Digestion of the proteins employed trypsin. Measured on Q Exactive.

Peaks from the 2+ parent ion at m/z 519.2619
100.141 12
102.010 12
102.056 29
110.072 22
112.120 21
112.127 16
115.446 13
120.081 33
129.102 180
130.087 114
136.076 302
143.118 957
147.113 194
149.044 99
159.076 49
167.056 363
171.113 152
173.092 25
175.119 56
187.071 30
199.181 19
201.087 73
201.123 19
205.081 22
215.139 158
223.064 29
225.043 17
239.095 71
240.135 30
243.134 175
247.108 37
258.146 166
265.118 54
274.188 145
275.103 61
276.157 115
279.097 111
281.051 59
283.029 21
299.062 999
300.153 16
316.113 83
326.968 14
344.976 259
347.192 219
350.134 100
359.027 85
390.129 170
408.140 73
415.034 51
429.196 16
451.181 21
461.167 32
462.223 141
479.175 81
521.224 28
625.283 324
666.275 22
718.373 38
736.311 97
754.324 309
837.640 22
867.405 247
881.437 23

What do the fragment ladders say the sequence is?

Precursor m/z 519.2619 at 2+ works out to 1036.509 Da neutral mass.

The y series is read from the C-terminus and starts from water plus a proton (19.018):
y1 147.113: +128.095 = K
y2 276.157: +129.044 = E
y3 347.192: +71.035 = A
y4 462.223: +115.031 = D
y5 625.283: +163.060 = Y
y6 754.324: +129.041 = E
y7 867.405: +113.081 = L/I
The gap from the last y ion to the whole peptide (MH+) is 170.11, which corresponds to possibly A + V, or G + L/I

Putting the steps together: [gap 170.11]LEYDAEK. This is not a full sequence. L = Leu or Ile.

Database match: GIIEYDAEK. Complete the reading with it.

Gap 170.11 -> GI (170.106)
The whole peptide comes to 1036.508 Da, against 1036.509 measured.

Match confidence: very high, 99%
Annotation: 143.118 a2, 625.283 y5, 754.324 y6, 136.076 immonium Y, 867.405 y7, 347.192 y3, 147.113 y1, 129.102 y1-H2O, 243.134 internal IE, 390.129 internal EYD-H2O, 258.146 y2-H2O, 215.139 internal IE-CO, 171.113 b2, 462.223 y4, 276.157 y2, 130.087 y1-NH3, 279.097 internal YD, 350.134 internal YDA, 736.311 y6-H2O, 316.113 internal DAE, 479.175 internal EYDA, 201.087 internal AE, 408.140 internal EYD, 159.076 internal DA-CO, 187.071 internal DA, 102.056 immonium E, 521.224 internal IEYD, 173.092 internal AE-CO